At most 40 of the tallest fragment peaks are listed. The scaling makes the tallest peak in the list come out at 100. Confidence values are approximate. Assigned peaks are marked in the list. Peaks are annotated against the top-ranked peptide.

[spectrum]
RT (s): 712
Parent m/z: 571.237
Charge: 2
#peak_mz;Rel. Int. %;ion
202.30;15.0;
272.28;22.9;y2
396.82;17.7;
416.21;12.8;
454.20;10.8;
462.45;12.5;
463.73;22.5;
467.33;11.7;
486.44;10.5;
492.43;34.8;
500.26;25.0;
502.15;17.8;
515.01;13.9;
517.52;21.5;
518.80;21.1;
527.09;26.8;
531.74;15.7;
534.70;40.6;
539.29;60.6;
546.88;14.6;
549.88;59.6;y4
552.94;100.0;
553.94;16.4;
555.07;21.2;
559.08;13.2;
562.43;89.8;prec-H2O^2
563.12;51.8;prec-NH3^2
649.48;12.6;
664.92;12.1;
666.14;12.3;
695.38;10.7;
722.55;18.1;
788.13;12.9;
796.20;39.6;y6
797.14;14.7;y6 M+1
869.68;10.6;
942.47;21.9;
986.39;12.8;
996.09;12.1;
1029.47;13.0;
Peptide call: C[Carbamidomethyl]GQM[Oxidation]VM[Oxidation]MPR (60%); C[Carbamidomethyl]GQM[Oxidation]VMM[Oxidation]PR (35%)
Source protein: DUF951 family protein (C8U37_11310, A0A2T5IIH9)
Organism: Trichococcus patagoniensis
Neutral mass: 1140.459 Da

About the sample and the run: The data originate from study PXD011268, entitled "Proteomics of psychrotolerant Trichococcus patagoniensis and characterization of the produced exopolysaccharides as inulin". Origin (species): Trichococcus patagoniensis. Recorded for this sample: strain: DSM 18806T; material: cells; treatment: growth at 30 °C; extract: French press lysate, in-gel tryptic digest; fraction: gel slice d. The protein sample was treated with trypsin for digestion. Spectra from LTQ Orbitrap, fragmentation method CID. MS2 resolution: low (0.5 m/z tolerance).